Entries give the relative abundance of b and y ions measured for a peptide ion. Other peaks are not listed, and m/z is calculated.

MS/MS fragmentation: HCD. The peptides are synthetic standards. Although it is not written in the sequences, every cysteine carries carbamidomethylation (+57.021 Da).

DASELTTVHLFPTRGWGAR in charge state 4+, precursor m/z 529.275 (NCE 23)
187.071 19 b2
274.103 4 b3
403.146 2 b4
433.235 2 y11³⁺
450.744 3 y8²⁺
466.258 2 y12³⁺
499.941 5 y13³⁺
524.278 5 y9²⁺
533.623 22 y14³⁺
571.318 37 y15³⁺
580.820 4 y10²⁺
614.332 21 y16³⁺
643.343 100 y17³⁺
649.349 9 y11²⁺
667.022 1 y18³⁺
698.883 2 y12²⁺
749.407 4 y13²⁺
799.931 5 y14²⁺
856.473 4 y15²⁺

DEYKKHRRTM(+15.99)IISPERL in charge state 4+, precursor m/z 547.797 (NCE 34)
132.102 10 y1
245.077 22 b2
257.653 15 y4²⁺
288.203 6 y2
301.169 4 y5²⁺
357.711 2 y6²⁺
417.246 6 y3
454.563 4 b10³⁺
463.266 2 y11³⁺
492.258 4 b11³⁺
508.952 9 y12³⁺
514.298 48 y4
529.952 6 b12³⁺
538.294 3 y9²⁺
551.651 16 y13³⁺
558.963 6 b13³⁺
594.349 33 y14³⁺
601.330 48 y5
616.345 2 y10²⁺
648.703 100 y15³⁺
681.341 2 b10²⁺
691.718 9 y16³⁺
714.414 8 y6
737.883 3 b11²⁺
762.925 3 y12²⁺
794.425 2 b12²⁺
837.941 2 b13²⁺

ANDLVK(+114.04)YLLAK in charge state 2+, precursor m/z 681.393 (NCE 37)
147.113 23 y1
186.087 30 b2
218.150 40 y2
301.114 100 b3
331.234 28 y3
378.206 4 b6²⁺
414.198 14 b4
425.263 1 y6²⁺
444.318 23 y4
474.797 5 y7²⁺
513.267 4 b5
588.853 2 y9²⁺
607.381 34 y5
755.405 2 b6
849.519 39 y6
918.468 2 b7
948.588 26 y7
1031.552 2 b8
1061.672 8 y8
1176.699 7 y9

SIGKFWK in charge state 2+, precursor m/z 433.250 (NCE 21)
147.113 6 y1
201.123 26 b2
258.145 1 b3
333.192 13 y2
389.734 8 y6²⁺
480.261 6 y3
533.308 2 b5
608.355 2 y4
665.377 100 y5
719.388 5 b6

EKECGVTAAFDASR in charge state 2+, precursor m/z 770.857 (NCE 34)
175.119 27 y1
258.145 16 b2
262.151 7 y2
333.188 77 y3
369.182 23 y7²⁺
387.187 29 b3
448.215 13 y4
547.218 3 b4
595.283 17 y5
604.240 1 b5
666.321 31 y6
703.308 3 b6
706.335 8 y13²⁺
737.358 38 y7
838.405 100 y8
937.474 22 y9
994.495 70 y10
1154.526 69 y11
1283.568 58 y12

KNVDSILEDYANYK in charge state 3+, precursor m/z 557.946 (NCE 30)
147.113 8 y1
310.176 14 y2
329.663 4 y5²⁺
342.214 6 b3
424.219 19 y3
457.241 7 b4
495.256 31 y4
508.240 3 y8²⁺
544.273 25 b5
657.357 100 b6
658.320 40 y5
770.441 25 b7
773.346 62 y6
899.483 2 b8
902.389 58 y7
1014.510 6 b9
1015.473 14 y8

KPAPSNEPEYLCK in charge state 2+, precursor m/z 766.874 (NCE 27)
147.113 21 y1
226.155 33 b2
297.192 49 b3
307.143 100 y2
420.228 27 y3
557.264 13 b10²⁺
583.291 25 y4
595.320 9 b6
613.806 12 b11²⁺
618.782 65 y10²⁺
654.300 20 y11²⁺
693.822 14 b12²⁺
702.827 70 y12²⁺
724.362 24 b7
809.386 51 y6
938.429 12 y7
950.458 31 b9
1052.472 7 y8
1113.521 31 b10
1139.504 10 y9
1226.605 78 b11
1236.557 78 y10
1307.594 36 y11
1386.636 18 b12
1404.646 31 y12

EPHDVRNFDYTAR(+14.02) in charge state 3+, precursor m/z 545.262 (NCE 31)
189.135 10 y1
227.103 6 b2
361.219 10 y3
524.283 39 y4
528.765 19 y8²⁺
578.299 100 y9²⁺
635.812 96 y10²⁺
639.310 19 y5
704.342 58 y11²⁺
734.358 7 b6
752.868 4 y12²⁺
786.378 6 y6
900.421 6 y7

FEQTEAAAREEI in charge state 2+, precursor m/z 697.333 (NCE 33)
132.102 6 y1
277.118 44 b2
405.177 17 b3
506.225 6 b4
546.288 16 y4
617.325 38 y5
688.362 59 y6
759.400 99 y7
888.442 73 y8
989.490 100 y9
1004.480 8 b9
1117.548 48 y10
1133.522 4 b10
1246.591 6 y11

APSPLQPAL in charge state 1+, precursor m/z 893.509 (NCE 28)
169.097 4 b2
203.139 4 y2
256.129 4 b3
300.192 11 y3
353.182 3 b4
428.250 10 y4
466.266 10 b5
594.325 100 b6
638.387 31 y6
691.377 4 b7
725.419 5 y7
762.414 9 b8
822.472 3 y8

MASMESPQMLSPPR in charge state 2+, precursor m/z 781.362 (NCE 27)
175.119 4 y1
203.085 8 b2
272.172 18 y2
290.117 21 b3
369.224 64 y3
421.157 3 b4
456.257 48 y4
463.250 10 y8²⁺
506.766 3 y9²⁺
550.200 7 b5
569.341 12 y5
637.232 4 b6
680.323 4 y12²⁺
700.381 9 y6
828.440 5 y7
925.492 100 y8
1012.524 71 y9
1106.468 8 b10
1141.567 37 y10
1193.500 5 b11
1272.608 11 y11
1359.640 17 y12

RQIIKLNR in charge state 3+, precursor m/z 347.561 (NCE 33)
175.119 48 y1
265.674 3 y4²⁺
285.167 100 b2
289.162 30 y2
376.761 3 b6²⁺
398.251 81 b3
402.246 95 y3
511.335 19 b4
530.341 75 y4
639.430 7 b5
643.425 11 y5

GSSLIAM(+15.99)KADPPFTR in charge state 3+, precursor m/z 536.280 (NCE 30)
145.061 5 b2
175.119 4 y1
232.093 3 b3
260.648 4 y4²⁺
309.174 25 y5²⁺
345.177 7 b4
423.235 3 y3
458.261 2 b5
466.253 7 y8²⁺
520.288 20 y4
539.771 10 y9²⁺
575.290 35 y10²⁺
617.341 100 y5
631.832 33 y11²⁺
676.333 2 b7
688.374 6 y12²⁺
731.890 7 y13²⁺
732.367 10 y6
803.405 6 y7
931.500 4 y8
990.492 5 b10

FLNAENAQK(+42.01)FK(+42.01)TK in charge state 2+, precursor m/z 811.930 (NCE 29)
147.113 19 y1
261.160 75 b2
375.203 100 b3
446.240 32 b4
575.282 26 b5
589.314 24 y9²⁺
689.325 8 b6
735.440 94 y5
760.362 21 b7
863.499 50 y6
888.421 23 b8
934.536 56 y7
1048.579 79 y8
1177.621 65 y9
1248.658 42 y10
1362.701 33 y11